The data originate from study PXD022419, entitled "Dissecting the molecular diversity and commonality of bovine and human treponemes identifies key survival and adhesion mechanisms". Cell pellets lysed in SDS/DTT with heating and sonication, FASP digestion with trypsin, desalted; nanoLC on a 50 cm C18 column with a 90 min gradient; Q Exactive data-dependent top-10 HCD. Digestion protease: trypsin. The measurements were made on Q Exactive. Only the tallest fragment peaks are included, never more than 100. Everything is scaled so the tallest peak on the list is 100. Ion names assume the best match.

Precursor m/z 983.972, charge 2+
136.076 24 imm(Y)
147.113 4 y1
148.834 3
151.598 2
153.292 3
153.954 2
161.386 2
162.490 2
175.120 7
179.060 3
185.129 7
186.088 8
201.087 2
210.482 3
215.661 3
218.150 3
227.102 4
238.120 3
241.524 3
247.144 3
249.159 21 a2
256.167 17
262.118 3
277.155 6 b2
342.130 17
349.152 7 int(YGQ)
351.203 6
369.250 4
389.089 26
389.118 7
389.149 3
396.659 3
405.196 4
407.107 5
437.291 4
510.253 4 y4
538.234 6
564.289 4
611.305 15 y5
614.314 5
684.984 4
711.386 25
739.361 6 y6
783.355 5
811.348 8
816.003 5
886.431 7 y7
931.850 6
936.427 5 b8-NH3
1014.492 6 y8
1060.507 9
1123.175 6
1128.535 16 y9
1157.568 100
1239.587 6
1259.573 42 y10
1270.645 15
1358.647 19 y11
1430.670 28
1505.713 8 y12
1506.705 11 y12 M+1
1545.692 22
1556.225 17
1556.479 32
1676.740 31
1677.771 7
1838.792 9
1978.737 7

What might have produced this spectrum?
LYGQFVMNQFQTSFEK, high
Probably mixed in: KYMDC(cam)LPAYDLEFFR (2+, m/z 984.46): 175.12 y1 | 538.23 b4 | 711.39 y5 | 811.35 b6 | 1060.51 y8 | 1157.57 y9 | 1270.65 y10 | 1676.74 y13